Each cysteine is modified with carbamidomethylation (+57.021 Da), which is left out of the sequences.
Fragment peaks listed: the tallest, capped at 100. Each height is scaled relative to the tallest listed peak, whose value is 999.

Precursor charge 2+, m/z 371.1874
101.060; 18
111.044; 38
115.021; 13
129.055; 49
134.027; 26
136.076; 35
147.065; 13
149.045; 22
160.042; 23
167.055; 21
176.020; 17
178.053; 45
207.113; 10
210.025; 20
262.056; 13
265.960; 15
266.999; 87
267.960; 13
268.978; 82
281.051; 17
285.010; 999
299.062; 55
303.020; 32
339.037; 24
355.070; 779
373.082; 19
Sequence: YAAGGFR
Match probability: 0.60
Explained peaks: 136.076 -> imm Y; 207.113 -> a2

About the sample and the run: Digestion enzyme: trypsin. The peptides were measured on Orbitrap Fusion. Where isotope peaks gave a fragment's charge, it was converted to its singly charged m/z.